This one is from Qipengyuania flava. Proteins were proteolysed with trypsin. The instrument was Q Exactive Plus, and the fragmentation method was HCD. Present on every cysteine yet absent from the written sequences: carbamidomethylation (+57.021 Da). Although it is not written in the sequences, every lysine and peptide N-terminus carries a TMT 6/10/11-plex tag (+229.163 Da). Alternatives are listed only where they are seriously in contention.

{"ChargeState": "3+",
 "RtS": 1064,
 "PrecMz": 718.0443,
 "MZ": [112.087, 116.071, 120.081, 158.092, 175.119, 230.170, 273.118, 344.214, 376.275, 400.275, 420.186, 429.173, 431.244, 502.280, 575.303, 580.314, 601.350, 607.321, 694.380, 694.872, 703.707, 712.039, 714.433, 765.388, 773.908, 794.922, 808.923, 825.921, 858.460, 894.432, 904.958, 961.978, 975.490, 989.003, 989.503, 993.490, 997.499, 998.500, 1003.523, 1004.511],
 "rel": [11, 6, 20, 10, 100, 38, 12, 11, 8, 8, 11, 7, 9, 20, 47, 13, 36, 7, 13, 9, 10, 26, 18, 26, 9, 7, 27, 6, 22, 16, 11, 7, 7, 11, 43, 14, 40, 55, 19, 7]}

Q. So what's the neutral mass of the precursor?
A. 2151.111 Da, calculated as (m/z − 1.00728) × 3.

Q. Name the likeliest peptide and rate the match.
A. NSAVISSDRVEGTAVFDR
Confidence in the match: almost certain, 99%

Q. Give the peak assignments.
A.
* 112.087 = R-17 immonium
* 120.081 = F immonium
* 158.092 = y1-17
* 175.119 = y1
* 230.170 = whole tag
* 273.118 = y2-17
* 344.214 = b1
* 420.186 = y3-17
* 431.244 = b2
* 502.280 = b3
* 575.303 = y10^2
* 580.314 = b9^2
* 601.350 = b4
* 607.321 = y5
* 694.380 = b11^2
* 712.039 = parent-18^3
* 714.433 = b5
* 765.388 = y7
* 808.923 = b14^2
* 825.921 = y15^2
* 858.460 = b15^2
* 894.432 = y8
* 904.958 = y17^2
* 975.490 = y9-18
* 989.503 = b17^2
* 993.490 = y9
* 1003.523 = b8

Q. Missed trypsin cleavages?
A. Yes; the enzyme missed 1, after R9.

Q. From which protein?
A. PRC-barrel domain containing protein (D0Y83_04805, A0A5P6N9K6), residues 8 to 25.